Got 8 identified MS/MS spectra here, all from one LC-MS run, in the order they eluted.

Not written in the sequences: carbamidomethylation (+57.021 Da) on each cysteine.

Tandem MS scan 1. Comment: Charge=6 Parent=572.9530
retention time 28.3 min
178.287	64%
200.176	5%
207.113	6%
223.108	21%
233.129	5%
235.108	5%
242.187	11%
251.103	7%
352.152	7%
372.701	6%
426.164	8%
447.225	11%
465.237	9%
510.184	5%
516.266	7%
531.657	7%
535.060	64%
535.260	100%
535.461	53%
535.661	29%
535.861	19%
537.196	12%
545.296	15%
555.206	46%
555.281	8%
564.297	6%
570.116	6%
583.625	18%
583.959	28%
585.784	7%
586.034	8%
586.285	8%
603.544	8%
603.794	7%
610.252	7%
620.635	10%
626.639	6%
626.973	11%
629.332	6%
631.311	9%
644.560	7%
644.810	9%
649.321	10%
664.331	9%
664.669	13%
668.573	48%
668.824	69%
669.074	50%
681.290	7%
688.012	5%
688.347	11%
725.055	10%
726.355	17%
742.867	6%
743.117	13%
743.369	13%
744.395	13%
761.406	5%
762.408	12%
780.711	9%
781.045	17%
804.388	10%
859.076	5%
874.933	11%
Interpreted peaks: 874.933: y14^2 | 583.625: y14^3 | 626.639: y15^3 +E | 664.331: y16^3 +L | 688.012: y17^3 +A | 726.355: y18^3 +D | 780.711: y19^3 +Y | 804.388: y20^3 +A | 251.103: b2 +SY | 352.152: b3 +T | 465.237: b4 +L | 649.321: b6 +PS | 762.408: b7 +L | 447.225: b4-18 | 631.311: b6-18 | 744.395: b7-18 | 223.108: a2 | 570.116: precursor-17^6 | 583.959: y14^3 M+1 | 626.973: y15^3 M+1 | 664.669: y16^3 M+1 | 688.347: y17^3 M+1 | 781.045: y19^3 M+1
Candidate: SYTLPSLPYAYDALEPHFDKQTMEIHHTK - 90%
Modified residues: none
Molecular formula: C157H230N38O47S
Precursor error: +7.2 ppm
Source protein: Superoxide dismutase [Mn] (sodA, P66828)

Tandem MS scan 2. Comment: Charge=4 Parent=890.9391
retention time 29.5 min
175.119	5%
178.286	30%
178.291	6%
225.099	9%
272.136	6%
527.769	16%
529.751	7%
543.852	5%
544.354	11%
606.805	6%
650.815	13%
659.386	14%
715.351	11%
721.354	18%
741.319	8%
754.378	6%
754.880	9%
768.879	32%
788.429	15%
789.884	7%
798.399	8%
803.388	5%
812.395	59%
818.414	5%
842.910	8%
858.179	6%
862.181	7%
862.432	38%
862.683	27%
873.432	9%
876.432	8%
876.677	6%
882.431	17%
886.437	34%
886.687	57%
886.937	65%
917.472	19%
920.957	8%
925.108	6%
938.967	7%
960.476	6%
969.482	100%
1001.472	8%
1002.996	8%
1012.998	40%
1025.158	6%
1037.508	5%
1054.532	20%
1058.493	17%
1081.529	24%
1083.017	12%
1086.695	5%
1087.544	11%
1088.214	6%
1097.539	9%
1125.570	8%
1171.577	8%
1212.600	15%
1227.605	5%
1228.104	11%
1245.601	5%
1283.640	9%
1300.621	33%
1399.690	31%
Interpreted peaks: 175.119: y1 +R | 659.386: y6 | 788.429: y7 +E | 917.472: y8 +E | 1054.532: y9 +H | 527.769: y9^2 | 1125.570: y10 +A | 1212.600: y11 +S | 606.805: y11^2 | 1283.640: y12 +A | 842.910: y16^2 | 920.957: y18^2 +GV | 969.482: y19^2 +P | 1012.998: y20^2 +S | 1081.529: y21^2 +H | 721.354: y21^3 | 754.378: y22^3 +V | 862.181: y32^4 | 272.136: b2 +DR | 741.319: b6 | 1001.472: b8 +FL | 1058.493: b9 +G | 529.751: b9^2 | 1171.577: b10 +I | 1300.621: b11 +E | 650.815: b11^2 | 1399.690: b12 +V | 768.879: b13^2 +H | 812.395: b14^2 +S | 938.967: b17^2 +PGV | 1002.996: b19^2 +GA | 1083.017: b20^2 +C | 925.108: b26^3 | 1037.508: y9-17 | 960.476: y19-18^2 | 803.388: b14-18^2 | 1245.601: b24-17^2 | 886.437: precursor-18^4 | 886.687: precursor-17^4 | 225.099: HS internal | 886.937: precursor-17^4 M+1
Candidate: DRPEQDFLGIEVHSPGVGACLASAHEEGLSNLR - 99%
Modified residues: only the fixed ones
Molecular formula: C151H238N46O52S
Precursor error: +4.5 ppm
Source protein: tRNA (guanine-N(7)-)-methyltransferase (trmB, P0A8I6)

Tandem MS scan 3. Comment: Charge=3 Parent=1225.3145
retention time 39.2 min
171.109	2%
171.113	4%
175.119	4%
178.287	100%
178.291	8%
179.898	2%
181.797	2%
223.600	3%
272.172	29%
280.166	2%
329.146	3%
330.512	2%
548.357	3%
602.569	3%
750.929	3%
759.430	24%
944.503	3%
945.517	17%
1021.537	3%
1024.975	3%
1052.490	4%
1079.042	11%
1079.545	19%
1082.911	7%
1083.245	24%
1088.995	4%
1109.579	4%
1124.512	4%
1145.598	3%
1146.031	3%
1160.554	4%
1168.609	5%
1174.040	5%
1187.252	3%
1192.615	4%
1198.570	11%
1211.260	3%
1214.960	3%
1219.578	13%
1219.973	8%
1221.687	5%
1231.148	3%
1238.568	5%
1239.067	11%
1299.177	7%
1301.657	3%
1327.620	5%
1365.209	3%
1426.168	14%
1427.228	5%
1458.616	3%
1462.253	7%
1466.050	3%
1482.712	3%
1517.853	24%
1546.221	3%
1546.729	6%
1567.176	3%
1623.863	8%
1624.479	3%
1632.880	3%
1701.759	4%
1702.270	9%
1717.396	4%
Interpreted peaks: 175.119: y1 +R | 548.357: y4 +FLL | 945.517: y8 | 1517.853: y13 | 759.430: y13^2 | 1632.880: y14 +D | 1462.253: y25^2 | 1623.863: y28^2 +PLL | 1168.609: y31^3 +AGE | 171.113: b2 +VA | 1021.537: b19^2 | 1079.042: b20^2 +D | 1365.209: b25^2 | 329.146: AAGE internal | 1079.545: b20^2 M+1
Candidate: VAAGEPLLAQQHIEGHYQVDPSLFKPNADFLLR - 90%
Modified residues: none
Molecular formula: C168H257N45O48
Precursor error: +4.5 ppm
Source protein: LexA repressor (lexA, P0A7C4)

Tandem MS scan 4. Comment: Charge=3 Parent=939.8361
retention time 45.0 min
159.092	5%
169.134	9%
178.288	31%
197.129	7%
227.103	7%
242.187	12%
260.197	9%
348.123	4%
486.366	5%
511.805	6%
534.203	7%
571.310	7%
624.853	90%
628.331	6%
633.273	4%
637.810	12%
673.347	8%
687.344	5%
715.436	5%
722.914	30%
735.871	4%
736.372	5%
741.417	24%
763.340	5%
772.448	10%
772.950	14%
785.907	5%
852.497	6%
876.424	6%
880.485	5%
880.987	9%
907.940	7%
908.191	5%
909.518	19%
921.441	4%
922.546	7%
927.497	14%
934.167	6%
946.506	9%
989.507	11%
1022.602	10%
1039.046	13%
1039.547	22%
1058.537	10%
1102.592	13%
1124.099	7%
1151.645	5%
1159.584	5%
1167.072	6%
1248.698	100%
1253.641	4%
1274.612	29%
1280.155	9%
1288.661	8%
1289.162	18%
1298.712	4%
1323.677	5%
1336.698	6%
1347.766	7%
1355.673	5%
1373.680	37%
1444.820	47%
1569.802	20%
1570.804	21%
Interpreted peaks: 260.197: y2 +IK | 486.366: y4 +LL | 715.436: y6 +ND | 852.497: y7 +H | 909.518: y8 +G | 1022.602: y9 +L | 511.805: y9^2 | 1151.645: y10 +E | 1248.698: y11 +P | 624.853: y11^2 | 1347.766: y12 +V | 1444.820: y13 +P | 722.914: y13^2 | 772.448: y14^2 +V | 880.485: y16^2 +TD | 1039.046: y18^2 +WM | 1124.099: y20^2 +GI | 1288.661: y23^2 +AEE | 242.187: b2 +LK | 571.310: b5 +AEE | 628.331: b6 +G | 741.417: b7 +I | 927.497: b8 +W | 1058.537: b9 +M | 1159.584: b10 +T | 1274.612: b11 +D | 637.810: b11^2 | 1373.680: b12 +V | 687.344: b12^2 | 735.871: b13^2 +P | 1569.802: b14 +V | 1280.155: y23-17^2 | 1355.673: b12-18 | 934.167: precursor-17^3 | 169.134: VP-28 internal | 197.129: VP internal | 227.103: PE internal | 348.123: MTD internal | 534.203: WMTD internal | 159.092: imm W | 736.372: b13^2 M+1 | 772.950: y14^2 M+1 | 880.987: y16^2 M+1 | 1039.547: y18^2 M+1 | 1289.162: y23^2 M+1 | 1570.804: b14 M+1
Candidate: LKAEEGIWMTDVPVPELGHNDLLIK - 99%
Modified residues: none
Molecular formula: C128H205N31O38S
Precursor error: +2.9 ppm
Source protein: L-threonine 3-dehydrogenase (tdh, Q8XEJ1)

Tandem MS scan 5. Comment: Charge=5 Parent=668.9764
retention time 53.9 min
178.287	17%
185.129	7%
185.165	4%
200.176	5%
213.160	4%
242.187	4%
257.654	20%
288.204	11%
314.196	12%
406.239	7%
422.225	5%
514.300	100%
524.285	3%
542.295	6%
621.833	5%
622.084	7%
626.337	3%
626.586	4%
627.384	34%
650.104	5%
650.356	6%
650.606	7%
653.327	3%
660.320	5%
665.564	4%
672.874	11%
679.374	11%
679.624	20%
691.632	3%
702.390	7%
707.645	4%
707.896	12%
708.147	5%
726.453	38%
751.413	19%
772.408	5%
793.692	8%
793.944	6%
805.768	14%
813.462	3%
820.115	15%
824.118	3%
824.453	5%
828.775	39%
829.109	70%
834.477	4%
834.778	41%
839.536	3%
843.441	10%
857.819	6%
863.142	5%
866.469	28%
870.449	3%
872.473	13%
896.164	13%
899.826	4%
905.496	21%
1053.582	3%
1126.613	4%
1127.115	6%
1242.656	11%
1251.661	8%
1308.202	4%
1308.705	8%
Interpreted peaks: 288.204: y2 +IR | 514.300: y4 +PE | 257.654: y4^2 | 627.384: y5 +L | 314.196: y5^2 | 726.453: y6 +V | 839.536: y7 +I | 857.819: y22^3 | 896.164: y23^3 +D | 542.295: b5 | 702.390: b19^3 | 1126.613: b20^2 +F | 751.413: b20^3 | 805.768: b21^3 +Y | 1251.661: b22^2 +S | 834.778: b22^3 | 1308.202: b23^2 +I | 872.473: b23^3 | 905.496: b24^3 +V | 524.285: b5-18 | 1242.656: b22-18^2 | 665.564: precursor-17^5 | 185.129: AI internal | 185.165: LV-28 internal | 213.160: LV internal | 1127.115: b20^2 M+1 | 1308.705: b23^2 M+1
Candidate: AVKDQIDAIYHQTGVRPLVFYSIVLPEIR - 90%
Modified residues: none
Molecular formula: C155H246N40O42
Precursor error: +3.4 ppm
Source protein: Phosphoenolpyruvate synthase regulatory protein (ppsR, P0A8A6)

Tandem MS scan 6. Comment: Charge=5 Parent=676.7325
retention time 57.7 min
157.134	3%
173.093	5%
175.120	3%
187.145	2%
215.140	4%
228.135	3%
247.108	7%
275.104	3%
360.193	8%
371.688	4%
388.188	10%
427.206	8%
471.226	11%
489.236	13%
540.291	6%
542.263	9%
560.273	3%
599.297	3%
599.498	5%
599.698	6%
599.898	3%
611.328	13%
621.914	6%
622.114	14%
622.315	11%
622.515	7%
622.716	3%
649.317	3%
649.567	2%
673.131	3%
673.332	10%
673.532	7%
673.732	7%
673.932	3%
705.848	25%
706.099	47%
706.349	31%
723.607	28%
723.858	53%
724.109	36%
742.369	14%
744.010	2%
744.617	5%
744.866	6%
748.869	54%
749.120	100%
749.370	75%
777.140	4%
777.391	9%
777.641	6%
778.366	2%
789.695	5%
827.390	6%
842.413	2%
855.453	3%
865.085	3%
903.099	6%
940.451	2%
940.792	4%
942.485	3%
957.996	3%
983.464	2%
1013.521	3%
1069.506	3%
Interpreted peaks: 175.120: y1 +R | 427.206: y3 +HD | 540.291: y4 +L | 611.328: y5 +A | 742.369: y6 +M | 371.688: y6^2 | 855.453: y7 +L | 942.485: y8 +S | 1013.521: y9 +A | 778.366: y13^2 | 842.413: y14^2 +K | 744.010: y18^3 | 827.390: y20^3 +IH | 865.085: y21^3 +I | 903.099: y22^3 +N | 940.792: y23^3 +L | 599.297: y25^5 +TA | 621.914: y26^5 +I | 275.104: b2 +(pyro)-QY | 388.188: b3 +I | 489.236: b4 +T | 560.273: b5 +A | 471.226: b4-18 | 542.263: b5-18 | 247.108: a2 | 360.193: a3 | 673.131: precursor-18^5 | 673.332: precursor-17^5 | 599.498: y25^5 M+1 | 599.698: y25^5 M+2 | 599.898: y25^5 M+3 | 622.114: y26^5 M+1 | 622.315: y26^5 M+2 | 622.515: y26^5 M+3 | 673.532: precursor-17^5 M+1 | 673.732: precursor-17^5 M+2 | 673.932: precursor-17^5 M+3
Candidate: (pyro)-QYITALNIIHYMHDKYSYEASLMALHDR - 99%
Modified residues: cyclisation to pyroglutamate on the N-terminus
Molecular formula: C153H227N39O44S2
Precursor error: +2.8 ppm
Source protein: Formate acetyltransferase 1 (pflB, P09373)

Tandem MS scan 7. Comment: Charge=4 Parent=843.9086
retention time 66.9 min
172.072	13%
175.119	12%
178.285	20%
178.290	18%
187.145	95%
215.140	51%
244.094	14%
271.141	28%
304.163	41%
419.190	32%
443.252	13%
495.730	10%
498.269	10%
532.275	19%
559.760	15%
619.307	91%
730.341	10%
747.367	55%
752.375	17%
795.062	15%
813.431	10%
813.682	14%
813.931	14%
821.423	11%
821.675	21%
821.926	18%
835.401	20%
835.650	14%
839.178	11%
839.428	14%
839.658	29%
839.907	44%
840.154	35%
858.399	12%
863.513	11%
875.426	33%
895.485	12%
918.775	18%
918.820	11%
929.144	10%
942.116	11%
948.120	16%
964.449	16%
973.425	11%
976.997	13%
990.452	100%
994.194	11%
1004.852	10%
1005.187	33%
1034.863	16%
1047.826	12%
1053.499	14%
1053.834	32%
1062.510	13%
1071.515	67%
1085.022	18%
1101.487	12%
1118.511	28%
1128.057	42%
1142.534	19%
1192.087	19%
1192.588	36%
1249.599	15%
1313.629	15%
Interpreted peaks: 175.119: y1 +R | 304.163: y2 +E | 419.190: y3 +D | 532.275: y4 +I | 619.307: y5 +S | 747.367: y6 +Q | 875.426: y7 +Q | 990.452: y8 +D | 495.730: y8^2 | 1118.511: y9 +Q | 559.760: y9^2 | 1053.499: y26^3 | 215.140: b2 +TI | 443.252: b4 +ID | 1071.515: b18^2 | 1128.057: b19^2 +L | 752.375: b19^3 | 1192.087: b20^2 +Q | 795.062: b20^3 | 1249.599: b21^2 +D | 1313.629: b22^2 +Q | 918.775: b23^3 +Q | 730.341: y6-17 | 858.399: y7-17 | 973.425: y8-17 | 1101.487: y9-17 | 1062.510: b18-18^2 | 187.145: a2 | 839.658: precursor-17^4 | 244.094: QD internal | 839.907: precursor-17^4 M+1 | 840.154: precursor-17^4 M+2 | 1053.834: y26^3 M+1 | 1192.588: b20^2 M+1
Candidate: TIIDIMEMYHALHVSWSNLQDQQSIDER - 90%
Modified residues: none
Molecular formula: C146H226N40O48S2
Precursor error: +4.1 ppm
Source protein: UPF0304 protein YfbU (yfbU, Q8XCV1)

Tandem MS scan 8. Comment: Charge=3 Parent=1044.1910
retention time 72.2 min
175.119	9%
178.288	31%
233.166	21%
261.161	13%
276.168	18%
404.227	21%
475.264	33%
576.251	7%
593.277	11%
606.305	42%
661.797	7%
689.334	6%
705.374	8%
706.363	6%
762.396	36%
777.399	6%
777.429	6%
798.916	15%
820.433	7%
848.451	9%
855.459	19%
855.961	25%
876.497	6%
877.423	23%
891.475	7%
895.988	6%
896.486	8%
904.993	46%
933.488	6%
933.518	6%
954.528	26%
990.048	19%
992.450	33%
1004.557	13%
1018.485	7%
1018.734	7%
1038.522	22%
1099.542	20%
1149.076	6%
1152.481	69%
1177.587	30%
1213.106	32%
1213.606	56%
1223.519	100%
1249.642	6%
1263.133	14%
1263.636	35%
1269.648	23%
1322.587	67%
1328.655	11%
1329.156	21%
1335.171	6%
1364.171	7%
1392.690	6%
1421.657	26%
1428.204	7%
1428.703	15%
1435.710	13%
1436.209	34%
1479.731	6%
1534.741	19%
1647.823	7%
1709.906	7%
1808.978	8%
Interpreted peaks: 175.119: y1 +R | 276.168: y2 +T | 404.227: y3 +Q | 475.264: y4 +A | 606.305: y5 +M | 705.374: y6 +V | 762.396: y7 +G | 877.423: y8 +D | 992.450: y9 +D | 1152.481: y10 +C | 1223.519: y11 +A | 1322.587: y12 +V | 661.797: y12^2 | 1421.657: y13 +V | 1534.741: y14 +L | 1647.823: y15 +L | 1099.542: y21^2 | 1149.076: y22^2 +V | 1177.587: y23^2 +G | 1213.106: y24^2 +A | 1269.648: y25^2 +L | 1335.171: y26^2 +M | 1435.710: y28^2 +SN | 261.161: b2 +FL | 593.277: b5 +SNM | 706.363: b6 +L | 777.399: b7 +A | 933.488: b9 +GV | 798.916: b16^2 | 1709.906: b17 +L | 855.459: b17^2 | 1808.978: b18 +V | 904.993: b18^2 | 954.528: b19^2 +V | 990.048: b20^2 +A | 1213.606: b24^2 | 1263.133: b25^2 +V | 1328.655: b26^2 +M | 1364.171: b27^2 +A | 1428.204: b28^2 +Q | 576.251: b5-17 | 689.334: b6-17 | 895.988: b18-18^2 | 896.486: b18-17^2 | 233.166: a2 | 1038.522: precursor-17^3 | 855.961: b17^2 M+1 | 1263.636: b25^2 M+1 | 1329.156: b26^2 M+1 | 1428.703: b28^2 M+1 | 1436.209: y28^2 M+1
Candidate: FLSNMLAGVGGIDHALLVVACDDGVMAQTR - 99%
Modified residues: only the fixed ones
Molecular formula: C134H220N38O42S3
Precursor error: +3.3 ppm
Source protein: Selenocysteine-specific elongation factor (selB, P14081)

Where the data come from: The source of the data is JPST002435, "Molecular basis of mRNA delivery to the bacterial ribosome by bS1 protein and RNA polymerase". Organism(s): Escherichia coli. The study examines how the 30S ribosomal subunit is recruited to mRNAs by ribosomal protein bS1 and RNA polymerase, combining cryo-EM, single-molecule fluorescence and whole-cell cross-linking mass spectrometry. These runs are peptide size-exclusion fractions of one cross-linked E. coli sample enriched by RNA polymerase (RpoB) pull-down, each injected once or twice. Recorded for this sample: fraction: peptide SEC fraction 6. Enzyme: trypsin. Tandem mass spectra were obtained on Orbitrap Fusion Lumos by means of HCD fragmentation.